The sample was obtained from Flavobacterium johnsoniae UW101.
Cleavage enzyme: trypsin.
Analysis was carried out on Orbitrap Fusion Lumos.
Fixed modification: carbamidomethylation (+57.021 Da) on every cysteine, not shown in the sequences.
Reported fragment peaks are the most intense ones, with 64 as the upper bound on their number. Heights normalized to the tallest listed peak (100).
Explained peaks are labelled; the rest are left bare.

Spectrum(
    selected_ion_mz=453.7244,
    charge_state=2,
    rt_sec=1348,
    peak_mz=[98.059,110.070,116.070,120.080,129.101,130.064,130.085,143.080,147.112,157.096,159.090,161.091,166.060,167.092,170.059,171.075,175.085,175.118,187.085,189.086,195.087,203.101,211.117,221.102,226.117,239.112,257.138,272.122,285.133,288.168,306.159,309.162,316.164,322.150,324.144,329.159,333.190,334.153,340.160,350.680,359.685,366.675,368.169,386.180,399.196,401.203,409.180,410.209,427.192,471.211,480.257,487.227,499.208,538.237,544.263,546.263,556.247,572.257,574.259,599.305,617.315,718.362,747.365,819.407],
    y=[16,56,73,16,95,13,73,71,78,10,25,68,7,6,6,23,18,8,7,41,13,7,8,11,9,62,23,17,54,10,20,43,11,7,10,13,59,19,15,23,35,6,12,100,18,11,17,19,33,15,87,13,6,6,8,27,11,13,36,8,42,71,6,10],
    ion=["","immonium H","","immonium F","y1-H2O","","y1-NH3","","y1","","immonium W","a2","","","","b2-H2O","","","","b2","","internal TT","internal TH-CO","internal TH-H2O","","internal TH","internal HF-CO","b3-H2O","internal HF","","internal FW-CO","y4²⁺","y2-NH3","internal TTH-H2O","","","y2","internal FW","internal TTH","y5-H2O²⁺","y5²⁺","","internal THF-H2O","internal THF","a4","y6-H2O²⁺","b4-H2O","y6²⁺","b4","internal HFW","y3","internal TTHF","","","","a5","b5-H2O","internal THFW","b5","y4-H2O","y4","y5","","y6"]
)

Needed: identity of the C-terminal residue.
Residue: lysine (K).

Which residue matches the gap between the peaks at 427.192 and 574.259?
They sit 147.067 apart, and that matches phenylalanine (F) (residue mass 147.068).

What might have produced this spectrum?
{"STTHFWK": "99%"}

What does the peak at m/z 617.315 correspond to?
The signal at m/z 617.315 corresponds to y4, namely the last 4 residues (HFWK), charge 1+.

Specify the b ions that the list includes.
b2, b4 and b5.